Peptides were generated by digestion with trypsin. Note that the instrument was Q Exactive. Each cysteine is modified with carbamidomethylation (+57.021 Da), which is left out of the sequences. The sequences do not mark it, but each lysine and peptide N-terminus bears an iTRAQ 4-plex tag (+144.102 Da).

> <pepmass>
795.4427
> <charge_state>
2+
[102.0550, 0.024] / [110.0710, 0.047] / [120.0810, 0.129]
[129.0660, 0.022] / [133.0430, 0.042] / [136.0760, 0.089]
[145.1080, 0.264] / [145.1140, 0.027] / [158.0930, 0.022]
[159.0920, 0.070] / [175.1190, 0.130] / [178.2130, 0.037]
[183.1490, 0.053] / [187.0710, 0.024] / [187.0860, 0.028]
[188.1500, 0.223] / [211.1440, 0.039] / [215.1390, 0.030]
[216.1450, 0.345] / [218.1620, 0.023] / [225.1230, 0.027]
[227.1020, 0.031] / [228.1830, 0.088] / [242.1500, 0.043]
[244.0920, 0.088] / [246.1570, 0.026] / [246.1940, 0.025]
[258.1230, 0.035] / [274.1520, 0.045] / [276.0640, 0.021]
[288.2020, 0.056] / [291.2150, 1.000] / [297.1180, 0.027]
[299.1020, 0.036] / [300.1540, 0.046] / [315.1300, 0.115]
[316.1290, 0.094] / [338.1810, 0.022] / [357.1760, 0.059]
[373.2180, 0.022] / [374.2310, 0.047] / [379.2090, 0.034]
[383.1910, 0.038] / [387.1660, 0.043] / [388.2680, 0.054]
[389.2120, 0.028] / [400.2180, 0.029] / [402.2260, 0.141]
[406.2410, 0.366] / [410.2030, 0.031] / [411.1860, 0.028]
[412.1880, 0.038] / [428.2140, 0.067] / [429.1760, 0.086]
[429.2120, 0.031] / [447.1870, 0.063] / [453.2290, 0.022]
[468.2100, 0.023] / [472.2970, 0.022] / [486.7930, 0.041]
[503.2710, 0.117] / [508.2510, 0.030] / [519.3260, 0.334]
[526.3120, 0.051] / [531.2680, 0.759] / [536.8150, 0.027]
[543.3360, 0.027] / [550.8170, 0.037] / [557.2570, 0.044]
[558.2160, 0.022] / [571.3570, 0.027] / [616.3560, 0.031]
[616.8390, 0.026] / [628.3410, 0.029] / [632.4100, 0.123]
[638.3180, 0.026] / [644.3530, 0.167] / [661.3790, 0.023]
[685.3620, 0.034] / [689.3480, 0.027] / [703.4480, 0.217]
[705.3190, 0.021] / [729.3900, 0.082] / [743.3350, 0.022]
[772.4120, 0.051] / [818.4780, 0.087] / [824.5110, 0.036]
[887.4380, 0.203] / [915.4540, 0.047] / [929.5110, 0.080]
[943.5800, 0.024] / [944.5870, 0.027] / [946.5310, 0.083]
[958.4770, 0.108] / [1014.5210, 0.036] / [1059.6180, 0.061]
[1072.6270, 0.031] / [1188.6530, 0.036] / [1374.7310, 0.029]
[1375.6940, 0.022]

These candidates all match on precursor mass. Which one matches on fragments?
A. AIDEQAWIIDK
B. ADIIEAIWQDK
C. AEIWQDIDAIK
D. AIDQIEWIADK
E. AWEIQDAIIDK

E, peptide AWEIQDAIIDK. The matched b and y ions number 8 for A, 4 for B, 9 for C, 4 for D and 17 for E.

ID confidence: 99%
Identified fragments: 291.2150 y1; 531.2680 b3; 406.2410 y2; 216.1450 b1; 519.3260 y3; 145.1080 intact tag; 188.1500 a1; 703.4480 y5; 887.4380 b6; 644.3530 b4; 402.2260 b2; 632.4100 y4; 503.2710 a3; 315.1300 int QDA; 958.4770 b7; 316.1290 int WE; 244.0920 int QD; 818.4780 y6; 946.5310 y7; 929.5110 y7-17; 159.0920 imm. W; 428.2140 int IQDA; 1059.6180 y8; 357.1760 int IQD; 772.4120 b5; 374.2310 a2; 300.1540 int DAI; 242.1500 int IQ; 1188.6530 y9; 429.2120 int WEI; 616.3560 a4; 1374.7310 y10; 389.2120 y2-17; 187.0710 int DA; 102.0550 imm. E